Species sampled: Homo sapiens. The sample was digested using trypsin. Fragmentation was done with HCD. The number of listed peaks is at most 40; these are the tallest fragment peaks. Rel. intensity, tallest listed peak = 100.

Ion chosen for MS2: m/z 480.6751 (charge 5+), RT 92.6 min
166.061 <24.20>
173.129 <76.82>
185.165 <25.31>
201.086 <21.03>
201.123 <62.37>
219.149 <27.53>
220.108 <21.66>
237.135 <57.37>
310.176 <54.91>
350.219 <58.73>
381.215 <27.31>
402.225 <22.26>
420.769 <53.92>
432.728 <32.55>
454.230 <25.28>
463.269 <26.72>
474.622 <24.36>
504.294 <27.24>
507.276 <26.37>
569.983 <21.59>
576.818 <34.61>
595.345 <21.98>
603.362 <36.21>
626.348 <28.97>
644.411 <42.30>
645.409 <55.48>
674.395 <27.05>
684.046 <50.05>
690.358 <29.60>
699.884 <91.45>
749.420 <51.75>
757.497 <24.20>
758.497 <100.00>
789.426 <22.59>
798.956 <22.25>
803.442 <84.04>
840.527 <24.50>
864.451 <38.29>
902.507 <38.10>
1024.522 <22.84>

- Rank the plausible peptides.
  LVHPGVAEVVFVKKDDAITAYK [almost certain]

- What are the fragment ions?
  m/z 185.165: a2
m/z 201.086: internal AE
m/z 237.135: internal VH
m/z 310.176: y2
m/z 350.219: b3
m/z 381.215: y3
m/z 402.225: b8++
m/z 454.230: internal PGVAE
m/z 504.294: b5
m/z 576.818: y10++
m/z 595.345: y5
m/z 603.362: b6
m/z 626.348: y11++
m/z 674.395: b7
m/z 684.046: y19+++
m/z 699.884: y12++
m/z 749.420: y13++
m/z 798.956: y14++
m/z 803.442: b8
m/z 902.507: b9
m/z 1024.522: y9

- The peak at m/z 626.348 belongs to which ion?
  The peak at m/z 626.348 belongs to y11++, i.e. the last 11 residues (VKKDDAITAYK), charge 2+.

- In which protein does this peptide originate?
  Polymerase delta-interacting protein 3 (POLDIP3, Q9BY77), residues 311 to 332.

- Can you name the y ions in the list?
  y2, y3, y5, y9, y10, y11, y12, y13, y14 and y19.